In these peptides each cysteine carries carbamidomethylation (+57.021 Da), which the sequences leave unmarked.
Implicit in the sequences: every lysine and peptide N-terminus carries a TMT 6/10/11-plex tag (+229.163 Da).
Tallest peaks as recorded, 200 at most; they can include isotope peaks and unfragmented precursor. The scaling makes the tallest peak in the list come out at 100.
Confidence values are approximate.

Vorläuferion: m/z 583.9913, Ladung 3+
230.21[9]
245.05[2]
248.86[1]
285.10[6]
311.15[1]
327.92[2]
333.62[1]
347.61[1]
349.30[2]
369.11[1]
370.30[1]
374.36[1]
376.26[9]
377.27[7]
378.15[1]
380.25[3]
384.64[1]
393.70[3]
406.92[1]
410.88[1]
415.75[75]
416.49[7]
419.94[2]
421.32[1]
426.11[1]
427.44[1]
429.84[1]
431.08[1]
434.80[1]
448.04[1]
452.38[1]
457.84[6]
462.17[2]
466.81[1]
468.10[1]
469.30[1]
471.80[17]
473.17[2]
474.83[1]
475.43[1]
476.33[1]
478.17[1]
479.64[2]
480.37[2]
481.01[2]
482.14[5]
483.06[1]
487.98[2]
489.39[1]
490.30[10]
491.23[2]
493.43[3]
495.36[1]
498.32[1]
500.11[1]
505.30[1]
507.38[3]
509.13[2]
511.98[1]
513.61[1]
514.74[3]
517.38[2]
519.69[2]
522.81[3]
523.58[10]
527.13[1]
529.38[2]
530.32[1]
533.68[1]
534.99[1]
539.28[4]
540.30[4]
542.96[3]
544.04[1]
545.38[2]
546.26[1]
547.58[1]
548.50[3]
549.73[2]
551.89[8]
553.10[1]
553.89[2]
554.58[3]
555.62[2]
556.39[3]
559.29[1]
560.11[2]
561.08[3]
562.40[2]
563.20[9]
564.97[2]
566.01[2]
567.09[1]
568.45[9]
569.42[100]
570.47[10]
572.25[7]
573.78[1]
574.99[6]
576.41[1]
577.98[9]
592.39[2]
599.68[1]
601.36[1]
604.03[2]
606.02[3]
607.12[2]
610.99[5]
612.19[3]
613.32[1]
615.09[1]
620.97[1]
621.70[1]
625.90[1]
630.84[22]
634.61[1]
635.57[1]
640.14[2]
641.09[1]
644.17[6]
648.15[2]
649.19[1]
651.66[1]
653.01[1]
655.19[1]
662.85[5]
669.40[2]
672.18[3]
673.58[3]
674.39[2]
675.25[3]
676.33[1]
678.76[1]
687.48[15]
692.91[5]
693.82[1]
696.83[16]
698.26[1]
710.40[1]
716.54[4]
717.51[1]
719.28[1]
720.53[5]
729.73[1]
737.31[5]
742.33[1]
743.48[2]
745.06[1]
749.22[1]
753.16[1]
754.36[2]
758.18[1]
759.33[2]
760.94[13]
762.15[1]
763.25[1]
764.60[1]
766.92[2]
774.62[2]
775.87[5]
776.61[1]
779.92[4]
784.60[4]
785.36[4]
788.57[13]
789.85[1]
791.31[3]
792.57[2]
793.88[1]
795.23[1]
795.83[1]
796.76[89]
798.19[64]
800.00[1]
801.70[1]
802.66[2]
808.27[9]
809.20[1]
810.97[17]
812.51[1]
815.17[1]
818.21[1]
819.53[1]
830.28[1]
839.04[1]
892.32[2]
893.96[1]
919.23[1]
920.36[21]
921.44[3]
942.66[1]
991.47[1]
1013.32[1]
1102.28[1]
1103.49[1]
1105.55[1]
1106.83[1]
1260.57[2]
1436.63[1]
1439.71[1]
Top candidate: no reliable match
Precursor neutral mass: 1748.952 Da

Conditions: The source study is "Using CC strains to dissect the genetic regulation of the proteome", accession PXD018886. In terms of species, the sample is from Mus musculus. Sample conditions: material: liver; strain: Collaborative Cross inbred strains (mixed); mixed: 10 Collaborative Cross mice of both sexes plus pooled reference channel. The protease used was trypsin. Fragmentation was carried out by CID, with Orbitrap Fusion Lumos as the instrument. Fragments were measured at unit resolution, so match them within 0.5 m/z.